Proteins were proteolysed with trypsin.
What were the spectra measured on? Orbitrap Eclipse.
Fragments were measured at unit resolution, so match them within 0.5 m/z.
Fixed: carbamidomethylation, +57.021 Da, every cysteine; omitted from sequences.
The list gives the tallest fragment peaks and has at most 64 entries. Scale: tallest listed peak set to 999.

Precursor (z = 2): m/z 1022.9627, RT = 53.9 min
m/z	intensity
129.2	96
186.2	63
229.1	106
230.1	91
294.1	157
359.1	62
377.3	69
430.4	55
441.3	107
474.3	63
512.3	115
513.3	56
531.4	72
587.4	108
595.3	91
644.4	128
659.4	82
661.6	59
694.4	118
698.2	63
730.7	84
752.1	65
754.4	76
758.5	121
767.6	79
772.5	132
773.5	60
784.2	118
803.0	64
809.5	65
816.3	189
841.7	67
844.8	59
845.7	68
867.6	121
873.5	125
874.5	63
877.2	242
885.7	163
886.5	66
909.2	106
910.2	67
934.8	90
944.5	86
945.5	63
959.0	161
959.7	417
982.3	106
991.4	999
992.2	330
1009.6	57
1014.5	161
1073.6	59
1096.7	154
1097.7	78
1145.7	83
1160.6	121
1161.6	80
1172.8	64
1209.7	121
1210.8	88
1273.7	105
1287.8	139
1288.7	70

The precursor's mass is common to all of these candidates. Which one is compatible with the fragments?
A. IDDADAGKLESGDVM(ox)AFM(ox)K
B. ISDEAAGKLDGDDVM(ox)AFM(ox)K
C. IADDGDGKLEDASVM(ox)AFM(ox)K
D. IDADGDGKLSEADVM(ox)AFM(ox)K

IDADGDGKLSEADVM(ox)AFM(ox)K, labeled D.

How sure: confident, 99%
Identified fragments: 129.2 -> y1-H2O, 229.1 -> b2, 294.1 -> y2, 441.3 -> y3, 512.3 -> y4, 587.4 -> b6, 644.4 -> b7, 659.4 -> y5, 754.4 -> b8-H2O, 758.5 -> y6, 772.5 -> b8, 773.5 -> b8 iso1, 803.0 -> b16 2+, 816.3 -> y15 2+, 867.6 -> b9-H2O or b17-H2O 2+, 873.5 -> y7, 874.5 -> y7 iso1, 885.7 -> b9, 886.5 -> b9 iso1, 909.2 -> y17 2+, 944.5 -> y8, 945.5 -> y8 iso1, 1160.6 -> y10, 1161.6 -> y10 iso1, 1172.8 -> b12, 1273.7 -> y11, 1287.8 -> b13, 1288.7 -> b13 iso1